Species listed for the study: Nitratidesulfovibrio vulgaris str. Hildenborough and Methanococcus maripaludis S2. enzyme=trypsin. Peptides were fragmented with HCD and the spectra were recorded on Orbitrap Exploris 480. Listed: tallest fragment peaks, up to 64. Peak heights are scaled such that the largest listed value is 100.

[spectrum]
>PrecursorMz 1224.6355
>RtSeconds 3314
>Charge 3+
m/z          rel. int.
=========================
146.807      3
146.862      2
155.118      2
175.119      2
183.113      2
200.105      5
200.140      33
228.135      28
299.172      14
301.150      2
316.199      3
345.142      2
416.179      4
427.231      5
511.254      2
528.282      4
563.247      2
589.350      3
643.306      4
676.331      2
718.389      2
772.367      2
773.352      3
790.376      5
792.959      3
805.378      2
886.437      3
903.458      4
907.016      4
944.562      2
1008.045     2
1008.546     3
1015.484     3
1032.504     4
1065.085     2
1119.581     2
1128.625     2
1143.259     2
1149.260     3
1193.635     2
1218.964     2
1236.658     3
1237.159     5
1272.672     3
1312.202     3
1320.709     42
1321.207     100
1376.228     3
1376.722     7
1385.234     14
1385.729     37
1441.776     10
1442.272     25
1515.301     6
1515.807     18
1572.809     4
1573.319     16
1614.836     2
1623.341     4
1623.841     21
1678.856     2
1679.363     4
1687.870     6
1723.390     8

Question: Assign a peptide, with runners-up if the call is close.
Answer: NIAQTDFLEPASEQLSDIDRELLELIEQSKAR (99%)

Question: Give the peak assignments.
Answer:
y1+	175.119
int AQ	200.105
a2+	200.140
b2+	228.135
b3+	299.172
int AQT	301.150
int QTD	345.142
int AQTD	416.179
b4+	427.231
b5-NH3+	511.254
b5+	528.282
y5+	589.350
b6+	643.306
y6+	718.389
b7-H2O+	772.367
b7-NH3+	773.352
b7+	790.376
y13++	792.959
b8-NH3+	886.437
b8+	903.458
y15++	907.016
y8+	944.562
y17++	1008.045
y17++ isotope	1008.546
b9-NH3+	1015.484
b9+	1032.504
y19++	1128.625
parent-NH3+++	1218.964
y21++	1236.658
y21++ isotope	1237.159
y23-NH3++	1312.202
y23++	1320.709
y23++ isotope	1321.207
y24-H2O++	1376.228
y24-NH3++	1376.722
y24++	1385.234
y24++ isotope	1385.729
y25++	1441.776
y25++ isotope	1442.272
y26++	1515.301
y26++ isotope	1515.807
y27++	1572.809
y28-NH3++	1614.836
y28++	1623.341
y29-NH3++	1678.856
y29-NH3++ isotope	1679.363